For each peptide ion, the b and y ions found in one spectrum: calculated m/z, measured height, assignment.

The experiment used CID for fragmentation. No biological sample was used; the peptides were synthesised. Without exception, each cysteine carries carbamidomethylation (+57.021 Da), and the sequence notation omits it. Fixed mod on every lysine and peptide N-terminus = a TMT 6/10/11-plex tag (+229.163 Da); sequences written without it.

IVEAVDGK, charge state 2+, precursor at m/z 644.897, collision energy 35
(343.254, 2600) b1,(376.276, 800) y1,
(433.297, 10000) y2,(442.323, 1700) b2,
(548.324, 1500) y3,(571.365, 3501) b3,
(718.430, 2300) y5,(741.471, 1400) b5,
(847.472, 2000) y6,(856.498, 8198) b6,
(913.519, 300) b7,(946.541, 3501) y7

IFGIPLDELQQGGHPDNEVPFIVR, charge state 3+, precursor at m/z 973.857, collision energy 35
(343.254, 700) b1,(387.271, 100) y3,
(490.323, 400) b2,(547.344, 1700) b3,
(593.317, 300) y10^2,(631.393, 4099) y5,
(660.428, 5200) b4,(661.846, 400) y11^2,
(690.357, 300) y12^2,(718.868, 700) y13^2,
(730.461, 1200) y6,(782.897, 300) y14^2,
(846.926, 300) y15^2,(859.504, 1000) y7,
(867.972, 6699) b14^2,(870.565, 600) b6,
(903.468, 700) y16^2,(916.499, 200) b15^2,
(985.592, 1400) b7,(1025.503, 300) y18^2,
(1031.034, 700) b17^2,(1082.045, 100) y19^2,
(1088.573, 400) y9,(1095.555, 3101) b18^2,
(1114.635, 1300) b8,(1130.572, 3101) y20^2,
(1145.089, 3701) b19^2,(1185.626, 10000) y10,
(1187.114, 2100) y21^2,(1215.624, 700) y22^2,
(1227.719, 800) b9,(1267.150, 600) b21^2,
(1289.158, 1700) y23^2,(1322.685, 500) y11,
(1323.692, 1100) b22^2,(1355.777, 900) b10,
(1373.226, 1300) b23^2,(1379.707, 400) y12,
(1436.728, 900) y13,(1483.836, 800) b11,
(1540.857, 300) b12,(1564.787, 200) y14,
(1597.879, 1100) b13,(1692.845, 200) y15,
(1734.938, 200) b14

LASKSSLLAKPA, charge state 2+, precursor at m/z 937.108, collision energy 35
(343.254, 100) b1,(414.291, 100) b2,
(544.366, 200) y3,(573.368, 100) b7^2,
(615.403, 300) y4,(629.910, 100) b8^2,
(665.429, 100) b9^2,(728.487, 200) y5,
(730.466, 100) y10^2,(765.985, 500) y11^2,
(841.571, 100) y6,(844.058, 10000) b10^2,
(858.581, 600) b4,(892.584, 300) b11^2,
(945.613, 100) b5,(1015.635, 300) y8,
(1032.645, 200) b6,(1145.729, 400) b7,
(1258.813, 500) b8,(1329.851, 700) b9,
(1459.925, 100) y10,(1530.962, 300) y11

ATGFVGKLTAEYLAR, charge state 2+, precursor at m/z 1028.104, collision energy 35
(301.207, 700) b1,(359.240, 400) y3,
(402.255, 1000) b2,(459.276, 1899) b3,
(468.761, 200) y8^2,(522.303, 5698) y4,
(560.350, 900) b7^2,(606.345, 5601) b4,
(616.892, 800) b8^2,(647.390, 200) y9^2,
(651.346, 1000) y5,(667.416, 1500) b9^2,
(675.901, 2300) y10^2,(702.934, 1500) b10^2,
(705.413, 3899) b5,(722.383, 2300) y6,
(725.435, 1300) y11^2,(762.435, 1300) b6,
(767.456, 7202) b11^2,(798.969, 1500) y12^2,
(823.431, 3701) y7,(827.480, 2200) y13^2,
(848.987, 6699) b12^2,(878.004, 6201) y14^2,
(905.529, 7598) b13^2,(936.515, 4299) y8,
(941.048, 5801) b14^2,(1119.693, 4399) b7,
(1232.777, 2800) b8,(1293.773, 1400) y9,
(1333.824, 2300) b9,(1350.794, 10000) y10,
(1404.861, 1700) b10,(1449.863, 3000) y11,
(1533.904, 4900) b11,(1596.931, 1200) y12,
(1653.953, 2100) y13,(1696.967, 1000) b12,
(1755.000, 3201) y14,(1810.052, 1000) b13,
(1881.089, 2700) b14

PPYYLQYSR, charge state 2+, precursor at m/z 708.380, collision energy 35
(262.151, 200) y2,(327.223, 200) b1,
(424.276, 200) b2,(425.214, 600) y3,
(545.272, 200) y8^2,(553.273, 1000) y4,
(587.339, 2200) b3,(666.357, 1400) y5,
(750.402, 6499) b4,(829.420, 1600) y6,
(863.486, 4600) b5,(991.545, 7798) b6,
(992.484, 4199) y7,(1089.536, 10000) y8,
(1154.608, 2400) b7,(1241.640, 2700) b8

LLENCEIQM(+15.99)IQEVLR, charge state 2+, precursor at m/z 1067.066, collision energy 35
(456.338, 5000) b2,(585.381, 10000) b3,
(988.497, 10000) b6,(1101.581, 10000) b7,
(1229.640, 5000) b8,(1548.751, 5000) y12